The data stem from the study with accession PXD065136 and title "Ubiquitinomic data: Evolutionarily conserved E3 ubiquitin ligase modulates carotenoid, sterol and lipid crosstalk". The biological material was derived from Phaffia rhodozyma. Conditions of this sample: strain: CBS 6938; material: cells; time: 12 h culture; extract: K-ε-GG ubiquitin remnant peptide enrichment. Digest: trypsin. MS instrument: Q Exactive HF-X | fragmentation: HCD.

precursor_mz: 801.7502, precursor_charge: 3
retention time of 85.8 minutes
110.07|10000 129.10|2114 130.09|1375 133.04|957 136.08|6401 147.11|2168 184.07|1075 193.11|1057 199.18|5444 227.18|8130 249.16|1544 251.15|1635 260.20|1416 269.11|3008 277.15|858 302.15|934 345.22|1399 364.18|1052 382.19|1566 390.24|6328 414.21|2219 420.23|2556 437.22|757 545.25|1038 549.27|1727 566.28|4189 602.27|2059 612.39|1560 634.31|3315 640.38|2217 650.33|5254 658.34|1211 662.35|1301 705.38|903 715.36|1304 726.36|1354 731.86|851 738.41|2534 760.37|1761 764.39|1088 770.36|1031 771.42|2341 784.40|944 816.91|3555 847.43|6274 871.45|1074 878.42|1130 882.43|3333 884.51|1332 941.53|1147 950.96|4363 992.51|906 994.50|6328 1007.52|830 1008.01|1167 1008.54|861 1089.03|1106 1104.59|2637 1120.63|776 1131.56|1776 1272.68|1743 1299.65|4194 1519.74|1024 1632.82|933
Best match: LLYIHMLGYPAHFGQIEC(cam)LK
Confidence: 99%
Elemental formula: C113H171N27O27S2
Error: +0.4 ppm
Backbone bonds with an ion: 16 of 19
Protein: AP-1 complex subunit gamma (A0A0F7SW99)
Location: 52-71
Precursor neutral mass: 2402.229 Da
Order taken from the database: P10-A11, G14-Q15
Ion assignments: y1 = 147.11; y2 = 260.20; y3 = 420.23; y4 = 549.27; y5 = 662.35; y7 = 847.43; y8 = 994.50; y9 = 1131.56; y9(2+) = 566.28; y11 = 1299.65; y11(2+) = 650.33; y12(2+) = 731.86; y13 = 1519.74; y13(2+) = 760.37; y14 = 1632.82; y14(2+) = 816.91; y15(2+) = 882.43; y16(2+) = 950.96; y18(2+) = 1089.03; y18(3+) = 726.36; b2 = 227.18; b3 = 390.24; b5 = 640.38; b6 = 771.42; b7 = 884.51; b8 = 941.53; b9 = 1104.59; b11 = 1272.68; b12(2+) = 705.38; b15(2+) = 871.45; b17(2+) = 992.51; y1-H2O = 129.10; y1-NH3 = 130.09; a2 = 199.18; a5 = 612.39; LY-CO internal = 249.16; IH internal = 251.15; HM internal = 269.11; LY internal = 277.15; MLG internal = 302.15; IHM internal = 382.19; YIH internal = 414.21; YIHM internal = 545.25; imm. H = 110.07; imm. C(cam) = 133.04; imm. Y = 136.08